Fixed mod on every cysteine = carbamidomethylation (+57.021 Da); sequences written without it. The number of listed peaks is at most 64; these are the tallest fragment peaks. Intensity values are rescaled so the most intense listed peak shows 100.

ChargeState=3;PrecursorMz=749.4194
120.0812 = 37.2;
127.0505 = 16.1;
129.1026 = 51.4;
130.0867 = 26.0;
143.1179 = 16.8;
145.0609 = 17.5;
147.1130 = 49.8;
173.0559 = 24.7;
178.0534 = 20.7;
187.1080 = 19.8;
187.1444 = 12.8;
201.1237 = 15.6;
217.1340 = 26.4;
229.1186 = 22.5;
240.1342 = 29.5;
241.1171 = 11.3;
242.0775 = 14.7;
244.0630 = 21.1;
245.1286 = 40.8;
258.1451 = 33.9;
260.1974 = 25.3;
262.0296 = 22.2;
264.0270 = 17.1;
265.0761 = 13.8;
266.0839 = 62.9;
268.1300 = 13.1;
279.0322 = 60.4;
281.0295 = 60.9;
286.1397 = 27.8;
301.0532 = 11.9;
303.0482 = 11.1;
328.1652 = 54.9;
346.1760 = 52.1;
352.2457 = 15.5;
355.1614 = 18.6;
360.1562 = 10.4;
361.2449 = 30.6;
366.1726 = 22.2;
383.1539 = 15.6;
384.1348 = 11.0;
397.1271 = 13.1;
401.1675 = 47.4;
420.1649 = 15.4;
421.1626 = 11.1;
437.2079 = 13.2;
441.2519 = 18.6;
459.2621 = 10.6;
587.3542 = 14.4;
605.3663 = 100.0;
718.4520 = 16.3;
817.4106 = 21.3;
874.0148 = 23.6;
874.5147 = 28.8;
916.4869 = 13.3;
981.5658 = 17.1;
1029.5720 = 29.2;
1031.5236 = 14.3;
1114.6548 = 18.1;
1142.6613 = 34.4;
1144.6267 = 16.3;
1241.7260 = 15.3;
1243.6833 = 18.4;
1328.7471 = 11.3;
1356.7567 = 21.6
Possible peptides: {"N(deam)GLDVTSLRPFDLVIPFTIK": 0.90}
PTMs: deamidation on N1
Calculated monoisotopic mass: 2245.2358 Da
Precursor mass error: +0.2 ppm
Matched intensity: 44%
Protein: Filamin-A (FLNA, P21333)
Location: 1781-1800
Observed mass: 2245.236 Da
Matched peaks: y1 = 147.1130, y2 = 260.1974, y3 = 361.2449, y5 = 605.3663, y6 = 718.4520, y15^2 = 874.0148, b2 = 173.0559, b3 = 286.1397, b4 = 401.1675, y1-18 = 129.1026, y1-17 = 130.0867, y5-18 = 587.3542, b3-18 = 268.1300, b4-18 = 383.1539, a2 = 145.0609, a3 = 258.1451, internal-PFT-18 = 328.1652, internal-PFT = 346.1760, internal-PFD = 360.1562, internal-IPFT = 459.2621, imm(F) = 120.0812, y15^2 iso1 = 874.5147

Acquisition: Organism: Homo sapiens. Fragmentation | HCD.